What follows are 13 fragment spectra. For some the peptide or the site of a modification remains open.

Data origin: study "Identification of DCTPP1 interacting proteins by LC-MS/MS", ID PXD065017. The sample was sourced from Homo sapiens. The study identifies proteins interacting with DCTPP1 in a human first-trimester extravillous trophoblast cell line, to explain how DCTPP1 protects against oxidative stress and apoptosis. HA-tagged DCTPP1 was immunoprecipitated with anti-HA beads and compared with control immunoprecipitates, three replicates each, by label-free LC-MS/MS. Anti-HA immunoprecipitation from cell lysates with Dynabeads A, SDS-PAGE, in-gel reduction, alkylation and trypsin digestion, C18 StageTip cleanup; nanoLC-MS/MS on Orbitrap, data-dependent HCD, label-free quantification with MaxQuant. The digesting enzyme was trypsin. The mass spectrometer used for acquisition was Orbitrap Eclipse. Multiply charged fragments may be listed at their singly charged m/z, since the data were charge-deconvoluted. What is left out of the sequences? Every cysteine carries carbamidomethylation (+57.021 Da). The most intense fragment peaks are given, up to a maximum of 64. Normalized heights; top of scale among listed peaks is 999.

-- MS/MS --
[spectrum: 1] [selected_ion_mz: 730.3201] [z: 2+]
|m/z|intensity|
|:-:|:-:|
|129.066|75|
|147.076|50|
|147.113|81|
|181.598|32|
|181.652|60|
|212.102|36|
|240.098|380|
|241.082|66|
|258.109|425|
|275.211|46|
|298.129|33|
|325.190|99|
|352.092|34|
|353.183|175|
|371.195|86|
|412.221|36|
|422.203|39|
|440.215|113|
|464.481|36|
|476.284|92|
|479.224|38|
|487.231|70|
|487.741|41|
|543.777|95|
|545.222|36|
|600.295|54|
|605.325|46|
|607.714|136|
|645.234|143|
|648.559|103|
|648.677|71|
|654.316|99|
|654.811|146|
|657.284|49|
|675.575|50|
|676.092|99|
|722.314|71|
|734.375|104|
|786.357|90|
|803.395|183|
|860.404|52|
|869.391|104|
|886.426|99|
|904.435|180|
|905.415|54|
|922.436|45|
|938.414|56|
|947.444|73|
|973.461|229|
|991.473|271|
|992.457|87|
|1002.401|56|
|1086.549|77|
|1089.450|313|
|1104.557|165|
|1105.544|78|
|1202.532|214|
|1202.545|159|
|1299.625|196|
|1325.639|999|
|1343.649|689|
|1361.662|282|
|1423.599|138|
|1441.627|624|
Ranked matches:
- EQLSTS[Phospho]EENSKK, good
Elemental formula: C55H95N16O28P; Protein's organism: Bos taurus; Order not fixed by the main ion series: E1-Q2, T5-S6, N9-S10
Identified fragments:
- 147.11: y1
- 275.21: y2
- 476.28: y4
- 605.33: y5
- 734.38: y6
- 1002.40: y8
- 1089.45: y9
- 545.22: y9++
- 1202.53: y10
- 258.11: b2
- 371.20: b3
- 803.40: y7-H3PO4
- 904.44: y8-H3PO4
- 991.47: y9-H3PO4
- 1104.56: y10-H3PO4
- 657.28: y11-NH3++
- 240.10: b2-H2O
- 241.08: b2-NH3
- 353.18: b3-H2O
- 440.22: b4-H2O

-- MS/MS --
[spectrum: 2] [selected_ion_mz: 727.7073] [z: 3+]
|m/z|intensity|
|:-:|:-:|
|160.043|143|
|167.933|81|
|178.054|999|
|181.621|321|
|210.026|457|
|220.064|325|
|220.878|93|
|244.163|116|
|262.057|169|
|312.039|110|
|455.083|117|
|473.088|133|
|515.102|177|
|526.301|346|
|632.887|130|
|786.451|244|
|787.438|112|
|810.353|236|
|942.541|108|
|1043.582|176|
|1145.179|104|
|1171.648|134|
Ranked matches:
- SQHSGNAQVTQTK[Formyl]FLPNAPK, tentative
Identified fragments:
- 244.16: y2
- 526.30: y5
- 786.45: y7
- 942.54: y8
- 1043.58: y9
- 1171.65: y10
- 810.35: b8

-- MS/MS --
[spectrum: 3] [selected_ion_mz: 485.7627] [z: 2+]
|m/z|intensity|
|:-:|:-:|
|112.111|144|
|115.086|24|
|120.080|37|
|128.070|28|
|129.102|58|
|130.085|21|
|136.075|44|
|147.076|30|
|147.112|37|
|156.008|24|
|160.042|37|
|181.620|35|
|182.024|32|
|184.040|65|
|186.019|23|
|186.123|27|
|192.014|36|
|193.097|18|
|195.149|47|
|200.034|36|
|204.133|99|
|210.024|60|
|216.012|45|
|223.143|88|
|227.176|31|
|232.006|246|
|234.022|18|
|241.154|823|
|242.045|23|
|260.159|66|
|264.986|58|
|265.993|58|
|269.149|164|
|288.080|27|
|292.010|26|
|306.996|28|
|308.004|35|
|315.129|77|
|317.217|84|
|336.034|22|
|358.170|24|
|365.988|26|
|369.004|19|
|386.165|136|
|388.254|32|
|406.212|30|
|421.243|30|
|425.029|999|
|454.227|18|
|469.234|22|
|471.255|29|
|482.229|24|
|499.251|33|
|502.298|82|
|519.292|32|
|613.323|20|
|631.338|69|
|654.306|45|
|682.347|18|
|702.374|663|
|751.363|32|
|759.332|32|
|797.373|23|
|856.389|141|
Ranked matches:
- [Delta:H(2)C(2)]-EIAENALGK, good
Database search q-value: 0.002; Protein's organism: Homo sapiens; Order not fixed by the main ion series: E1-I2
Identified fragments:
- 147.11: y1
- 204.13: y2
- 317.22: y3
- 388.25: y4
- 502.30: y5
- 631.34: y6
- 702.37: y7
- 269.15: b2
- 654.31: b6
- 129.10: y1-H2O
- 130.09: y1-NH3
- 186.12: y2-H2O
- 613.32: y6-H2O
- 128.07: a1
- 241.15: a2
- 315.13: internal-AEN
- 386.17: internal-AENA

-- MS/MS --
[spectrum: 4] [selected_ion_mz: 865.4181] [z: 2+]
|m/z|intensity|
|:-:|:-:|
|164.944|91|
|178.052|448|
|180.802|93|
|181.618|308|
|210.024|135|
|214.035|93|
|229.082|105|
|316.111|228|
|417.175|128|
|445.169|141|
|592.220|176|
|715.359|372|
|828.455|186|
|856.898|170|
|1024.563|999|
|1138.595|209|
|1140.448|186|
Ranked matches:
- [Delta:H(2)C(2)]-SDSFENPVLQQHFR, tentative
Identified fragments:
- 715.36: y5
- 1024.56: y8
- 1138.60: y9
- 229.08: b2
- 316.11: b3
- 592.22: b5
- 445.17: b4-H2O
- 856.90: p-NH3++

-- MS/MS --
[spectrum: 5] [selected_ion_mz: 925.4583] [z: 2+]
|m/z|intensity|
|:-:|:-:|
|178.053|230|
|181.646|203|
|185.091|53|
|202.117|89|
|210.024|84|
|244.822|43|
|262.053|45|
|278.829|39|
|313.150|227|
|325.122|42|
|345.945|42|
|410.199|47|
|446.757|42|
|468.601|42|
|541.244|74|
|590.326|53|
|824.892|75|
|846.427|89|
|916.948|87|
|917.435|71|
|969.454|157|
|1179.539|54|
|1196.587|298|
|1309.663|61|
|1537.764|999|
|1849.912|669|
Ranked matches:
- [Delta:H(2)C(2)]-TGQPMINLYTDRETGK, tentative
Identified fragments:
- 590.33: y5
- 969.45: y8
- 1196.59: y10
- 1309.66: y11
- 1537.76: y13
- 185.09: b2
- 313.15: b3
- 410.20: b4
- 541.24: b5
- 824.89: y14-NH3++
- 916.95: p-NH3++
- 1849.91: p

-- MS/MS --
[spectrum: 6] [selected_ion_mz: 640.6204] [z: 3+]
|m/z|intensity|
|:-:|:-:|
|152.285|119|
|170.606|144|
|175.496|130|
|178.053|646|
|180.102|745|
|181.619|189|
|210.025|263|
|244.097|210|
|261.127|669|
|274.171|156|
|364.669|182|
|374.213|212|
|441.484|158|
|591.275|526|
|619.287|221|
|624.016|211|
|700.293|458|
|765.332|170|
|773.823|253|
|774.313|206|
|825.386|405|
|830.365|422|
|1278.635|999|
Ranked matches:
- IM[Oxidation]LFTN[Deamidated]EDNPHGNDSAK, tentative
- IM[Oxidation]LFTNEDN[Deamidated]PHGNDSAK, tentative
The fragments leave the site open.
Protein's organism: Homo sapiens
Identified fragments (first sequence):
- 591.28: y6
- 364.67: y7++
- 825.39: y8
- 700.29: y13++
- 773.82: y14++
- 830.37: y15++
- 261.13: b2
- 374.21: b3
- 619.29: p-CH4SO+++

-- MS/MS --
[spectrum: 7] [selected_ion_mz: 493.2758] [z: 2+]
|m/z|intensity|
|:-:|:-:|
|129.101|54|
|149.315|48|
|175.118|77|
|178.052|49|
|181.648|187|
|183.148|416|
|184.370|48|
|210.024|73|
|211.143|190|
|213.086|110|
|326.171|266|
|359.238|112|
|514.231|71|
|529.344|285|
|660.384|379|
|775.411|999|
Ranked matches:
- [Delta:H(2)C(2)]-LADMGIAIR, good
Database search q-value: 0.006; Protein's organism: Homo sapiens; Order not fixed by the main ion series: L1-A2, A7-I8
Identified fragments:
- 175.12: y1
- 359.24: y3
- 529.34: y5
- 660.38: y6
- 775.41: y7
- 211.14: b2
- 326.17: b3
- 514.23: b5
- 183.15: a2

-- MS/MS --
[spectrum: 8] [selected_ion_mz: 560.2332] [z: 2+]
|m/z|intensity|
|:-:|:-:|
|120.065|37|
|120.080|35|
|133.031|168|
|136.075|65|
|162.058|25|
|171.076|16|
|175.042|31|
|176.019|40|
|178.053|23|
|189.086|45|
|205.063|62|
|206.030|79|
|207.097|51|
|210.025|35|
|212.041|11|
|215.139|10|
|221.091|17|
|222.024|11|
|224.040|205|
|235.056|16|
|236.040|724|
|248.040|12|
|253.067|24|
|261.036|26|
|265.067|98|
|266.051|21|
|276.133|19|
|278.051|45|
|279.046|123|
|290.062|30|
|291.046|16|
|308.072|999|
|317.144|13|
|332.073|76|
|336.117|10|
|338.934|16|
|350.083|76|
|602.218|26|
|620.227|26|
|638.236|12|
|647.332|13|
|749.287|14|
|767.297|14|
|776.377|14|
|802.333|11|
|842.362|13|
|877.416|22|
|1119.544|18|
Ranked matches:
- YGDGGSTFQST, good
Elemental formula: C47H66N12O20; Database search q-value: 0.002; Protein's organism: Homo sapiens; Order not fixed by the main ion series: Y1-G2, G4-T7, F8-Q9
Identified fragments:
- 120.07: y1
- 207.10: y2
- 221.09: b2
- 336.12: b3
- 638.24: b7
- 189.09: y2-H2O
- 317.14: y3-H2O
- 620.23: b7-H2O
- 767.30: b8-H2O
- 120.08: F immonium
- 136.08: Y immonium

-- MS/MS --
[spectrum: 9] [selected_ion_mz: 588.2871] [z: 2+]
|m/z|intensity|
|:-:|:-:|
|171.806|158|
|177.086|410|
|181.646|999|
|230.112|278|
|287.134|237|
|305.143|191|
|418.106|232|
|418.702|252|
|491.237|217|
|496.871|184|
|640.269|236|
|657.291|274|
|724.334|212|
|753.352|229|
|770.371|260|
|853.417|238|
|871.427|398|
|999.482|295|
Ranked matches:
- QQREDITQSA, good
Elemental formula: C46H78N16O20; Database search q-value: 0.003; Protein's organism: Homo sapiens; Order not fixed by the main ion series: Q1-D5, S9-A10
Identified fragments:
- 177.09: y2
- 305.14: y3
- 657.29: b5
- 770.37: b6
- 871.43: b7
- 999.48: b8
- 287.13: y3-H2O
- 640.27: b5-NH3
- 753.35: b6-NH3
- 853.42: b7-H2O
- 491.24: b8-H2O++
- 230.11: internal-TQ

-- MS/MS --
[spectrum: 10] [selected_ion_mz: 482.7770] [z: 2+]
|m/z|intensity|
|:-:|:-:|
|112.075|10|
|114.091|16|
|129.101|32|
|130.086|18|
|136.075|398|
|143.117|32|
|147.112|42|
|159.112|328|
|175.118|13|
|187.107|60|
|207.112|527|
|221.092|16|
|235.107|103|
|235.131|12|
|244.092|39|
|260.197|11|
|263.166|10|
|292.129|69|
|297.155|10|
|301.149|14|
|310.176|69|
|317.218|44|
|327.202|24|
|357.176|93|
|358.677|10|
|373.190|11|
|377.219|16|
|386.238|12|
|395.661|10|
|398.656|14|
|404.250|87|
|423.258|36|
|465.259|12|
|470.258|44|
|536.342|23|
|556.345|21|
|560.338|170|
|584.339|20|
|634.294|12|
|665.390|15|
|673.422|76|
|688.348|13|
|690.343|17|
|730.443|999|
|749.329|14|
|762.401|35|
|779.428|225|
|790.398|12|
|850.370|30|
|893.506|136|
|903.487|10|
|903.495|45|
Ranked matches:
- AYGLK[Formyl]SGLK, good
Elemental formula: C44H73N11O13; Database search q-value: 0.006; Protein's organism: Homo sapiens; Order not fixed by the main ion series: none
Identified fragments:
- 147.11: y1
- 260.20: y2
- 317.22: y3
- 404.25: y4
- 560.34: y5
- 673.42: y6
- 730.44: y7
- 893.51: y8
- 235.11: b2
- 292.13: b3
- 129.10: y1-H2O
- 130.09: y1-NH3
- 386.24: y4-H2O
- 207.11: a2
- 221.09: internal-YG
- 301.15: internal-K[Formyl]SG
- 327.20: internal-GLK[Formyl]
- 136.08: Y immonium

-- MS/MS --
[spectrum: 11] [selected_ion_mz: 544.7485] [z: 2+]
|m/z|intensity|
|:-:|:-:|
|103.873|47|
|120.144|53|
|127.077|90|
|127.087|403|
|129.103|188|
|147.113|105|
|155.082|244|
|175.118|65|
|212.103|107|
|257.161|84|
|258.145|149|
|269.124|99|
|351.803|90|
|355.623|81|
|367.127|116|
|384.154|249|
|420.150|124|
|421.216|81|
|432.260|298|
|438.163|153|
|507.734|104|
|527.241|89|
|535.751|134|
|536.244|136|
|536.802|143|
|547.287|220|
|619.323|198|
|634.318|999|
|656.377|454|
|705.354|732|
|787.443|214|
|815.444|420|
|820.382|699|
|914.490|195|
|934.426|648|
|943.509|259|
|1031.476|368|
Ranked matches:
- GPNDASDGTVR, firm
Elemental formula: C42H69N15O19; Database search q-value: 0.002; Protein's organism: Homo sapiens; Order not fixed by the main ion series: G8-V10
Identified fragments:
- 175.12: y1
- 432.26: y4
- 547.29: y5
- 634.32: y6
- 705.35: y7
- 820.38: y8
- 934.43: y9
- 1031.48: y10
- 155.08: b2
- 269.12: b3
- 384.15: b4
- 257.16: y2-NH3
- 507.73: y10-NH3++
- 367.13: b4-NH3
- 438.16: b5-NH3
- 127.09: a2
- 535.75: p-H2O++
- 536.24: p-NH3++
- 212.10: internal-PN
- 258.15: internal-GTV

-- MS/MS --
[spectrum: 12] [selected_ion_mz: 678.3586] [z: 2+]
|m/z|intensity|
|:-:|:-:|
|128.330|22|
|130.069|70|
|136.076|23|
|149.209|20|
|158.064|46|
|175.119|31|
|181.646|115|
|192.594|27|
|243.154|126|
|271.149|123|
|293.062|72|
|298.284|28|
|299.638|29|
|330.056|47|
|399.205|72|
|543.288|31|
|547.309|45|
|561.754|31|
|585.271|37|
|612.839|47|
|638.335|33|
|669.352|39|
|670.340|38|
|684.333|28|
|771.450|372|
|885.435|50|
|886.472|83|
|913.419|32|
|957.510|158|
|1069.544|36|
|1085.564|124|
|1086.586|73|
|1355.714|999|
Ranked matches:
- [Delta:H(2)C(2)]-MLQADPNKVSAR, tentative
Identified fragments:
- 175.12: y1
- 771.45: y7
- 886.47: y8
- 957.51: y9
- 1085.56: y10
- 543.29: y10++
- 158.06: b1
- 271.15: b2
- 399.21: b3
- 585.27: b5
- 130.07: a1
- 243.15: a2
- 669.35: p-H2O++
- 1355.71: p

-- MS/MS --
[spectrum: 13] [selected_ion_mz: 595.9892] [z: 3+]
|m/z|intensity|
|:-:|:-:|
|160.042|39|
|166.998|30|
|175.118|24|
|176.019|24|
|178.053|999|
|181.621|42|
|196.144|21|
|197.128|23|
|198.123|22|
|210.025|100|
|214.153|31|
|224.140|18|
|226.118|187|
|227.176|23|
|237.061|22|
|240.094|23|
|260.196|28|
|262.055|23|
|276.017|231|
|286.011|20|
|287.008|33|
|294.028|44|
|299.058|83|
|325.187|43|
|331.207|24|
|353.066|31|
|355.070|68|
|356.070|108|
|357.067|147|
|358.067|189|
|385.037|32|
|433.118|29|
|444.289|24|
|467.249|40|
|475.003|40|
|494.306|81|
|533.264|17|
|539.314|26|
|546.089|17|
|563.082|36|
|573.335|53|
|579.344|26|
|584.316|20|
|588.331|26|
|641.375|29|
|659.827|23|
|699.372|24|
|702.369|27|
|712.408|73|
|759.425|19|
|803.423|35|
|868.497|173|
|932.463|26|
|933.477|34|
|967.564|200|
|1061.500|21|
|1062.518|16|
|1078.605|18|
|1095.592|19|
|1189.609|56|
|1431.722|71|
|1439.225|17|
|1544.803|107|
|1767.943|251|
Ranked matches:
- QIILEKEETEELK[Formyl]R, tentative
Identified fragments:
- 175.12: y1
- 331.21: y2
- 444.29: y3
- 573.34: y4
- 702.37: y5
- 803.42: y6
- 932.46: y7
- 1061.50: y8
- 1189.61: y9
- 659.83: y10++
- 1431.72: y11
- 1544.80: y12
- 224.14: b2-H2O
- 579.34: b5-H2O
- 214.15: a2